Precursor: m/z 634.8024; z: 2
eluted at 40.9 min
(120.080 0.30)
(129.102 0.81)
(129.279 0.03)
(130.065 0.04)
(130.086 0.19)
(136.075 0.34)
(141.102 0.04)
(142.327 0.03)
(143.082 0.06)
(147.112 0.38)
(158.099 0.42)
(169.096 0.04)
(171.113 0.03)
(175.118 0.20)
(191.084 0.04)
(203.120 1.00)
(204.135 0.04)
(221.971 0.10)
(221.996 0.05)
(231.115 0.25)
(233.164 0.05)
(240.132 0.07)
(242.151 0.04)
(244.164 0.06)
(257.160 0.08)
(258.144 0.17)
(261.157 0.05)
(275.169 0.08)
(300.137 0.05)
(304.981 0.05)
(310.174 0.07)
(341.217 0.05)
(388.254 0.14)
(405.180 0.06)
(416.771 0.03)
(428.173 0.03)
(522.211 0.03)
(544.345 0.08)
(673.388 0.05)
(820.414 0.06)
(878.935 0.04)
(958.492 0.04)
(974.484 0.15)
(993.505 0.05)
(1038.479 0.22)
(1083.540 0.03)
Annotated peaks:
- 147.112: y1+
- 275.169: y2+
- 388.254: y3+
- 544.345: y5+
- 673.388: y6+
- 820.414: y7+
- 1038.479: y9+
- 231.115: b2+
- 129.102: y1-H2O+
- 130.086: y1-NH3+
- 257.160: y2-H2O+
- 258.144: y2-NH3+
- 300.137: b3-H2O+
- 203.120: a2+
- 242.151: int IQ
- 341.217: int VIQ
Proposed peptide: MVSMM[Oxidation]EGVIQK 0.95
Mods: oxidation on M5
Elemental formula: C52H93N13O17S3
Calculated monoisotopic mass: 1267.5975 Da
Precursor error: -5.7 ppm
Matched intensity: 58%
Backbone bonds with an ion: 7 of 10
From protein: Afadin (Afdn, Q9QZQ1)
Protein's organism: Mus musculus

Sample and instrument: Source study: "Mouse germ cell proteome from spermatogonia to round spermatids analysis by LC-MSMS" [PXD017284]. The sample was sourced from Mus musculus. Digestion protease: trypsin. Tandem mass spectra were obtained on Q Exactive HF by means of HCD fragmentation.